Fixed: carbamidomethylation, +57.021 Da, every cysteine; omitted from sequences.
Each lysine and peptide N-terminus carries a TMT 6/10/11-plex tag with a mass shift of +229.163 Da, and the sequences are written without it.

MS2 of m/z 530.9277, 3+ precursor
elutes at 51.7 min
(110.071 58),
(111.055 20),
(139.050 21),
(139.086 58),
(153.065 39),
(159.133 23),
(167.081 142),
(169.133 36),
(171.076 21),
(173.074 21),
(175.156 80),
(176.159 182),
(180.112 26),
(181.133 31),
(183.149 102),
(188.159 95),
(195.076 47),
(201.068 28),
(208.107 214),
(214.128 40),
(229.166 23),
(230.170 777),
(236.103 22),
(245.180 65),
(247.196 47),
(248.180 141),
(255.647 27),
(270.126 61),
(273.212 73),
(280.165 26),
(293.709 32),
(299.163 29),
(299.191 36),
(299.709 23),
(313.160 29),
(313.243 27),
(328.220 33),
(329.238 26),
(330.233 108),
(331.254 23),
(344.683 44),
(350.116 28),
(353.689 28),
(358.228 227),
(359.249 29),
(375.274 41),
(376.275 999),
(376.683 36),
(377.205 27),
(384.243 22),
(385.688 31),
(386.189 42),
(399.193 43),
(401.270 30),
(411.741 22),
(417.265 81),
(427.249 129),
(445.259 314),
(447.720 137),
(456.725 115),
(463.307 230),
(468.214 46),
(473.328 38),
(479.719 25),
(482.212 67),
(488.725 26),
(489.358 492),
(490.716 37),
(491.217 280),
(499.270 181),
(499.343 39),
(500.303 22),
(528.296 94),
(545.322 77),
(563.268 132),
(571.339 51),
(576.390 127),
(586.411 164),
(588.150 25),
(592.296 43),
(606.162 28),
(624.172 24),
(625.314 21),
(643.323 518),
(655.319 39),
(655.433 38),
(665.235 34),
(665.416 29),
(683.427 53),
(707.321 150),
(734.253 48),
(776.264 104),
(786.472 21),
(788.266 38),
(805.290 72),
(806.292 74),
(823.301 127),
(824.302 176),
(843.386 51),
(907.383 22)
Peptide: QSM(ox)DMS(ph)PIK, confident, 99%
Modifications: oxidation on M3 and phosphorylation on S6
Molecular formula: C58[13C]8H114N13[15N]2O23PS2
Monoisotopic mass: 1589.7600 Da
Error: +0.8 ppm
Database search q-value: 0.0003
Species: Homo sapiens
Observed mass: 1589.761 Da
Stretches of unproven order: none
Ion assignments:
tag ion	230.17
y2++	245.18
y3++	293.71
y4-H3PO4++	328.22
a1	330.23
b1	358.23
y1-NH3	359.25
y1	376.28
y4++	377.21
a2	417.27
b2-H2O	427.25
b2	445.26
y2	489.36
b3-CH4SO	528.30
y3	586.41
b3	592.30
b4-CH4SO	643.32
y4-H3PO4	655.43
b4	707.32
y5-H3PO4	786.47
b6-H3PO4	907.38

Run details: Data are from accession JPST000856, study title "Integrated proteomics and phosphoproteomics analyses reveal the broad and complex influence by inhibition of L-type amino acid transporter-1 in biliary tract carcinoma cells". Species: Homo sapiens. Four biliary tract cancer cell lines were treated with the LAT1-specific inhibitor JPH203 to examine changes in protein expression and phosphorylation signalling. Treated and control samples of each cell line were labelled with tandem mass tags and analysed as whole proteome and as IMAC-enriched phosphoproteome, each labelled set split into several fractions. Sample conditions: strain: KKU-100; material: biliary tract cancer cells; extract: IMAC phosphopeptide enrichment. Cleaved with trypsin. MS instrument: Q Exactive.